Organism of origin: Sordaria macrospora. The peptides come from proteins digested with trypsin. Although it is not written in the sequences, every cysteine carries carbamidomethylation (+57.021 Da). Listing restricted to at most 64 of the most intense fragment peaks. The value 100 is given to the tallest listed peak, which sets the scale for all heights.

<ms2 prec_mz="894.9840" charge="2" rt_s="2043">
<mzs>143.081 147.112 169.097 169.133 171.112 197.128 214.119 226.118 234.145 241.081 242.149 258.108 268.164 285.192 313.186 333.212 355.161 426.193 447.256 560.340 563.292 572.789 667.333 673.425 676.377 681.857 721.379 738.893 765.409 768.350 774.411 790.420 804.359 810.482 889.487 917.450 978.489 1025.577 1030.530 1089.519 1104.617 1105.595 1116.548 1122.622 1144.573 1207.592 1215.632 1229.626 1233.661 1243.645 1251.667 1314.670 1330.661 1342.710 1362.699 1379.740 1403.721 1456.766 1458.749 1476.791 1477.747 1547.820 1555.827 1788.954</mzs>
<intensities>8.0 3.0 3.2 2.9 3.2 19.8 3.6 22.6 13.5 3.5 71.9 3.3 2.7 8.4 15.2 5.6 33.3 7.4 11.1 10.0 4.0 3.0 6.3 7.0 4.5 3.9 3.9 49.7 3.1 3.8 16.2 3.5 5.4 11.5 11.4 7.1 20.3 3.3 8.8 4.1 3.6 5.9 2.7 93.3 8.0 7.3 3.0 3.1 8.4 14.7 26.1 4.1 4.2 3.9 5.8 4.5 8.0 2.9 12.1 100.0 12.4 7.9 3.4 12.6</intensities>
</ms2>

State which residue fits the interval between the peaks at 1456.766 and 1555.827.
A gap of 99.061 fits valine (V), residue mass 99.068.

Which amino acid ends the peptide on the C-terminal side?
Lysine [K].

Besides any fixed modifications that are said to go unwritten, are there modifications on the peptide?
Negative.

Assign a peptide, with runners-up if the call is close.
AAVAPQEPSQHLLNVSK [99%]

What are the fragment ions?
1476.79,y13+
1122.62,y10+
242.15,b3+
738.89,y13++
355.16,int(PQE)
1251.67,y11+
226.12,int(PQ)
774.41,y14++
313.19,b4+
234.15,y2+
1788.95,p+
810.48,y7+
447.26,y4+
560.34,y5+
285.19,a4+
1233.66,y11-H2O+
143.08,b2+
1547.82,y14+
673.43,y6+
667.33,b7+
1105.60,y10-NH3+
1362.70,y12-NH3+
333.21,y3+
1379.74,y12+
676.38,int(PSQHLL)
563.29,int(PSQHL)
1342.71,b13+
681.86,y12-NH3++
1104.62,y10-H2O+
214.12,int(NV)
1555.83,b15+
258.11,int(QE)
1025.58,y9+
169.10,int(AP)
171.11,int(AV)
1229.63,b12+
765.41,y14-H2O++
147.11,y1+
1456.77,b14+
268.16,int(VAP)
1116.55,b11+